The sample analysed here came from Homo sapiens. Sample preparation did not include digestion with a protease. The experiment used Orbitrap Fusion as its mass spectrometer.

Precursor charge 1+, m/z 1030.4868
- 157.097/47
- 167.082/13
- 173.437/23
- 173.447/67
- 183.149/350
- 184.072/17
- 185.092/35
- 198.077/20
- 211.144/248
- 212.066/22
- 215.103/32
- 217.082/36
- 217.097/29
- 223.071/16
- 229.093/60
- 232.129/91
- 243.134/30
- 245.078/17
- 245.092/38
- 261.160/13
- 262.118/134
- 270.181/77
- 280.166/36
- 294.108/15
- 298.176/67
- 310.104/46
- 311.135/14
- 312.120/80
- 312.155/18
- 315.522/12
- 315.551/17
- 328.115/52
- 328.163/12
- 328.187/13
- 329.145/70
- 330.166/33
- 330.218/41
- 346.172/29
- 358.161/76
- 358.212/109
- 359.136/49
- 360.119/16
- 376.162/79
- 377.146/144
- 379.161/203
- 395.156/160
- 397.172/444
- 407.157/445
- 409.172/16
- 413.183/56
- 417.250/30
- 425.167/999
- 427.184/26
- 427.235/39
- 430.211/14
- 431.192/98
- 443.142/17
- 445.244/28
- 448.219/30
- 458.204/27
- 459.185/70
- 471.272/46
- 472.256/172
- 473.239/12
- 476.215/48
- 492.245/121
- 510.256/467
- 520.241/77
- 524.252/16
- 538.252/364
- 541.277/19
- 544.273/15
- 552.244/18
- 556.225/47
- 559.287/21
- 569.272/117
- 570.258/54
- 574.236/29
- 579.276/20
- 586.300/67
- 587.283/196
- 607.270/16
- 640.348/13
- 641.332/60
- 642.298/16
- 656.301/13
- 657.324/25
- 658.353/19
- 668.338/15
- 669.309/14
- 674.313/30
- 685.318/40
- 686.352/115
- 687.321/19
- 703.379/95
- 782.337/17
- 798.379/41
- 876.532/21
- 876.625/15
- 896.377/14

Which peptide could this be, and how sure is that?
{"[Gln->pyro-Glu]-QESPLFNNV": 0.99}

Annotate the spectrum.
| m/z | ion |
|---|---|
| 232.129 | y2 |
| 346.172 | y3 |
| 703.379 | y6 |
| 328.115 | b3 |
| 425.167 | b4 |
| 538.252 | b5 |
| 685.318 | b6 |
| 328.163 | y3-18 |
| 476.215 | y4-17 |
| 686.352 | y6-17 |
| 407.157 | b4-18 |
| 520.241 | b5-18 |
| 782.337 | b7-17 |
| 896.377 | b8-17 |
| 397.172 | a4 |
| 510.256 | a5 |
| 657.324 | a6 |
| 280.166 | internal SPL-18 |
| 298.176 | internal SPL |
| 358.212 | internal PLF |
| 376.162 | internal FNN |
| 445.244 | internal SPLF |
| 472.256 | internal PLFN |
| 586.300 | internal PLFNN |

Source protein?
Vacuolar protein-sorting-associated protein 25 (VPS25, Q9BRG1), residues 55 to 63.

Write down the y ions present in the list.
y2, y3 and y6.

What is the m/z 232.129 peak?
The signal at m/z 232.129 is annotated y2: the last 2 residues (NV), charge 1+.